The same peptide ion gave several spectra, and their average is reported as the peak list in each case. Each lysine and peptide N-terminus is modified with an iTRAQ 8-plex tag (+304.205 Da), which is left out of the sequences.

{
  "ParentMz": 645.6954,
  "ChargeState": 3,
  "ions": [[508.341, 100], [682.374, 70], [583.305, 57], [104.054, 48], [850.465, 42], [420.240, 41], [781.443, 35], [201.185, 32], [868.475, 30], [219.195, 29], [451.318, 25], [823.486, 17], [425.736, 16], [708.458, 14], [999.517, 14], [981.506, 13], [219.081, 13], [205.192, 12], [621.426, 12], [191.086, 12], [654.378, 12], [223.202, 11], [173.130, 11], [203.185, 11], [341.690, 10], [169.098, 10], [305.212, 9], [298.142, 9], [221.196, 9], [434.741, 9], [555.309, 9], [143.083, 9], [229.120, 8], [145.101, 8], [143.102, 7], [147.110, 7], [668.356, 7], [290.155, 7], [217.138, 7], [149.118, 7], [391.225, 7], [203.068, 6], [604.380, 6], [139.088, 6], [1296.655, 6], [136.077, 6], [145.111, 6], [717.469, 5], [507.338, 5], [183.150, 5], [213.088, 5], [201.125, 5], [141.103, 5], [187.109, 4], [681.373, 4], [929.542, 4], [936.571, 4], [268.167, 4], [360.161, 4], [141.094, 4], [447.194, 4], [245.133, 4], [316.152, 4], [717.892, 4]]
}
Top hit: DYVVSMLDSLGK
Confidence in the match: high
Lower-ranked matches: none
Modifications: only the fixed ones
Formula: C72[13C]14H143N19[15N]2O26S
Matched intensity: 72%
Bonds covered: 11 of 11
From protein: Cytosol non-specific dipeptidase (pepD, P15288)
Position in protein: 373-384
Residues whose order the peaks leave open: none
Peak labels: 104.054 imm. M | 136.077 imm. Y | 169.098 int. VS-H2O | 173.130 int. SL-CO | 187.109 int. VS | 191.086 int. SM-CO | 201.125 int. SL | 203.068 int. DS | 217.138 int. ML-CO | 219.081 int. SM | 229.120 int. LD | 245.133 int. ML | 298.142 int. LDS-H2O | 305.212 tag ion | 316.152 int. LDS | 360.161 int. MLD | 420.240 b1+ | 447.194 int. SMLD | 451.318 y1+ | 508.341 y2+ | 555.309 a2+ | 583.305 b2+ | 621.426 y3+ | 654.378 a3+ | 682.374 b3+ | 708.458 y4+ | 781.443 b4+ | 823.486 y5+ | 850.465 b5-H2O+ | 868.475 b5+ | 936.571 y6+ | 981.506 b6-H2O+ | 999.517 b6+ | 1296.655 b9-H2O+

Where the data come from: Sample source (organism): Escherichia coli. The peptide ions were fragmented by HCD.